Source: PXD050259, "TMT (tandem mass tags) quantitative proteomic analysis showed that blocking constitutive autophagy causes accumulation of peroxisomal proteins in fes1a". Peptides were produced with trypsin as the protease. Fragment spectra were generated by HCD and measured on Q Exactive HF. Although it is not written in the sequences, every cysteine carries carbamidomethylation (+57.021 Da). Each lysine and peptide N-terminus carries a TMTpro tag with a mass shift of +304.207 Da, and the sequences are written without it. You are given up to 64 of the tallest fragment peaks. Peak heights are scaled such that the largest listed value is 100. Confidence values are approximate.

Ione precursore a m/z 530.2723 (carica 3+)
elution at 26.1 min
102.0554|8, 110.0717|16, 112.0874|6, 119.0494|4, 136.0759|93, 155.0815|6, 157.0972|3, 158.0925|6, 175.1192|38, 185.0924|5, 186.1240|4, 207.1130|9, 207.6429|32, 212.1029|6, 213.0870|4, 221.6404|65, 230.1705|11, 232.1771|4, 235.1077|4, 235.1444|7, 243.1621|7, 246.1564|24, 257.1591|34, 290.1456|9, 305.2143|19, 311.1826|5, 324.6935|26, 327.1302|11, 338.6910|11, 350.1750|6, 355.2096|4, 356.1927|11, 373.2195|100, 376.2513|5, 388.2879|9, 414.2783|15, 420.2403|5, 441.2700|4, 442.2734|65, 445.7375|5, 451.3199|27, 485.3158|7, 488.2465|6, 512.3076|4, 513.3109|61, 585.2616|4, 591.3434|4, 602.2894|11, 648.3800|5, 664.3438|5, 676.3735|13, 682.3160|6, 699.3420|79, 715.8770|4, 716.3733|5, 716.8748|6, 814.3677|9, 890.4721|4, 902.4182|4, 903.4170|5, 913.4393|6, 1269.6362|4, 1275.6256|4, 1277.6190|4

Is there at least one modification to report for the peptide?
No, none to report.

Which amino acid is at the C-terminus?
R (arginine).

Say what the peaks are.
175.1192 y1, 373.2195 y3, 488.2465 y4, 602.2894 y5, 699.3420 y6, 350.1750 y6++, 814.3677 y7, 913.4393 y8, 442.2734 b1, 221.6404 b1++, 513.3109 b2, 257.1591 b2++, 676.3735 b3, 338.6910 b3++, 890.4721 b5, 445.7375 b5++, 158.0925 y1-NH3, 355.2096 y3-H2O, 356.1927 y3-NH3, 585.2616 y5-NH3, 682.3160 y6-NH3, 414.2783 a1, 485.3158 a2, 648.3800 a3, 185.0924 internal-DP-CO, 207.1130 internal-AY-CO, 212.1029 internal-PN, 213.0870 internal-DP, 235.1077 internal-AY, 327.1302 internal-DPN, 110.0717 imm H, 112.0874 imm R-NH3, 136.0759 imm Y, 305.2143 cleaved tag

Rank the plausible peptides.
HAYVDPNDPTR
Match confidence: almost certain